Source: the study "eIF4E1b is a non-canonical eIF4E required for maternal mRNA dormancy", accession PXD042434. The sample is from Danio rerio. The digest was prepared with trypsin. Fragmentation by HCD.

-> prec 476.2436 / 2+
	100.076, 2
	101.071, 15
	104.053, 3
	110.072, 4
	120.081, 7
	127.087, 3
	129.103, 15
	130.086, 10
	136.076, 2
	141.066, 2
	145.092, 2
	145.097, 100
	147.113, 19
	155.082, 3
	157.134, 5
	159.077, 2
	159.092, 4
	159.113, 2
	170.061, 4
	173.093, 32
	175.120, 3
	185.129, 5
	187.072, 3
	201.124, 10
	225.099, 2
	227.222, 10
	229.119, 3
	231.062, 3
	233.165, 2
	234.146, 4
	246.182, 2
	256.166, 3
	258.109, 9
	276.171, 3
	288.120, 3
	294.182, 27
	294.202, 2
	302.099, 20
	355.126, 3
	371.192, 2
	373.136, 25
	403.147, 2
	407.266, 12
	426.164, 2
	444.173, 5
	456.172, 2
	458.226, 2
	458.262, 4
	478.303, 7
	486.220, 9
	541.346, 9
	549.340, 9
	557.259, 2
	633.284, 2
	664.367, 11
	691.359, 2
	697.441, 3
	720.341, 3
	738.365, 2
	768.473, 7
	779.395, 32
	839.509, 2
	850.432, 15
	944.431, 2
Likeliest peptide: TADDAALFK, firm
Elemental formula: C42H66N10O15
Bonds covered: 8 of 8
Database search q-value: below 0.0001
Source protein: E3 SUMO-protein ligase RanBP2 isoform X1 (ranbp2, A0AC58GFB4)
Order not fixed by the main ion series: none
Labelled peaks: y1 +K 147.113; y2 +F 294.182; y3 +L 407.266; y4 +A 478.303; y5 +A 549.340; y6 +D 664.367; y7 +D 779.395; y8 +A 850.432; b2 +TA 173.093; b3 +D 288.120; b4 +D 403.147; y1-H2O 129.103; y1-NH3 130.086; y2-H2O 276.171; b2-H2O 155.082; b5-H2O 456.172; a2 145.097; internal-AL-CO 157.134; internal-AD-CO 159.077; internal-AL 185.129; internal-AD 187.072; internal-DD 231.062; internal-AAL 256.166; internal-DAA 258.109; internal-ADD 302.099; internal-DAAL 371.192; internal-ADDA 373.136; immonium F 120.081